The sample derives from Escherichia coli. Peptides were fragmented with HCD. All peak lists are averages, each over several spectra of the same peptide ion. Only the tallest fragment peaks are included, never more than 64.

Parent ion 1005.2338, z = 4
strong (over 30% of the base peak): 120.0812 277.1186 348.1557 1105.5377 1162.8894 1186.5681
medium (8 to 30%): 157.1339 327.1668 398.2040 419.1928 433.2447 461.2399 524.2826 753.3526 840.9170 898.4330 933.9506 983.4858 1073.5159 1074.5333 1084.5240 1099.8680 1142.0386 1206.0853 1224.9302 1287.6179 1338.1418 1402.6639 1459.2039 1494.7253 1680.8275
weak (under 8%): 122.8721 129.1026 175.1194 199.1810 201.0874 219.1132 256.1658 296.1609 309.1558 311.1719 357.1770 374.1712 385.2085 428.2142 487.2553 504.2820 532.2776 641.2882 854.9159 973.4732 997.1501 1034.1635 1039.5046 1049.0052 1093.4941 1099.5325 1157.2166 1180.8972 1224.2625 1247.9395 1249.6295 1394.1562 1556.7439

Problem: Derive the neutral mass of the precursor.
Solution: Neutral mass = 4 × (m/z − 1.00728) = 4016.906 Da.

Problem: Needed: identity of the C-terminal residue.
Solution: R = arginine.

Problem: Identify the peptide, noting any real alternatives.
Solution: FEALAGDPTQALETYKDAMVASGVTTTRPQDNDTFTR (confidence 0.99)

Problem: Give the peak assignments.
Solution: y1 (175.1194), y4 (524.2826), y6 (753.3526), y9 (1093.4941), y15^2+ (854.9159), y16^2+ (898.4330), y17^2+ (933.9506), y18^2+ (983.4858), y19^2+ (1049.0052), y20^2+ (1084.5240), y21^2+ (1142.0386), y22^2+ (1206.0853), y23^2+ (1287.6179), y24^2+ (1338.1418), y25^2+ (1402.6639), y26^2+ (1459.2039), y27^2+ (1494.7253), y28^3+ (1039.5046), y30^3+ (1105.5377), y32^3+ (1162.8894), y33^3+ (1186.5681), y34^3+ (1224.2625), y35^3+ (1247.9395), b2 (277.1186), b3 (348.1557), b4 (461.2399), b5 (532.2776), y25-17^2+ (1394.1562), a4 (433.2447), a5 (504.2820), int. EA (201.0874), int. ALA (256.1658), int. PTQ-18 (309.1558), int. PTQ (327.1668), int. LAGD (357.1770), int. EALA (385.2085), int. PTQA (398.2040), immonium F (120.0812)

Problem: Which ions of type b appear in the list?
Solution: b2, b3, b4 and b5.

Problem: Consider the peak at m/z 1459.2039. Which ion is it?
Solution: m/z 1459.2039 is labelled y26^2+, which refers to the last 26 residues (LETYKDAMVASGVTTTRPQDNDTFTR), charge 2+.

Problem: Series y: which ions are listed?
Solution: y1, y4, y6, y9, y15, y16, y17, y18, y19, y20, y21, y22, y23, y24, y25, y26, y27, y28, y30, y32, y33, y34 and y35.